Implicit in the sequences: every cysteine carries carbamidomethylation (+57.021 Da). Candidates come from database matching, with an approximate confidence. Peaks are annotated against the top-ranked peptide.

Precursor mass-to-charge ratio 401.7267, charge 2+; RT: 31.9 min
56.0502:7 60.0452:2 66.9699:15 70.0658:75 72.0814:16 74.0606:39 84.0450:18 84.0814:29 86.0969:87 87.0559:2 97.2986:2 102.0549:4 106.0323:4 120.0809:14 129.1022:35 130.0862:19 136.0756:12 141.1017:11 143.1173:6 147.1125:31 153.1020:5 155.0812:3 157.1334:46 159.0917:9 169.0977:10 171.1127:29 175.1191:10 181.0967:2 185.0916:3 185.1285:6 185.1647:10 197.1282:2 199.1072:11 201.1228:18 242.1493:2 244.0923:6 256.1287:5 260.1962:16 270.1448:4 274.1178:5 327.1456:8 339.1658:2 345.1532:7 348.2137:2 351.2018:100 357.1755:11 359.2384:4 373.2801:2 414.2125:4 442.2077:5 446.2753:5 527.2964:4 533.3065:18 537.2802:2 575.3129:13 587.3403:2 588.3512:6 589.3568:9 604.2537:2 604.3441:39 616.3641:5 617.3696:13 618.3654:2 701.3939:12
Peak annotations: 351.2018 is y6++ | 86.0969 is immonium L/I | 70.0658 is immonium P | 604.3441 is y5 | 74.0606 is a1 | 129.1022 is y1-H2O | 147.1125 is y1 | 171.1127 is a2 | 84.0814 is immonium K-NH3 | 130.0862 is y1-NH3 | 533.3065 is y4 | 260.1962 is y2 | 701.3939 is y6 | 141.1017 is PA-CO internal | 199.1072 is b2 | 357.1755 is b4 | 169.0977 is PA internal | 159.0917 is immonium W | 327.1456 is ASW-H2O internal | 345.1532 is ASW internal | 274.1178 is SW internal | 446.2753 is y3 | 442.2077 is PASW internal | 256.1287 is PAS internal | 270.1448 is b3 | 181.0967 is b2-H2O | 339.1658 is b4-H2O | 60.0452 is immonium S | 242.1493 is a3
Candidate: TPASWLK
Estimated confidence: 0.99
Mods: none
Matched intensity: 69%
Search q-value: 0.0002
Protein: rRNA pseudouridine synthase (TGGT1_214210, A0A125YRK0)
Organism: Toxoplasma gondii
Observed mass: 801.439 Da
Order taken from the database: none

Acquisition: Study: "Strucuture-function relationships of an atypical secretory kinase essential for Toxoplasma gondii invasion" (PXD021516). Origin (species): Toxoplasma gondii GT1. The digest was prepared with trypsin. Mass spectrometer: Q Exactive Plus.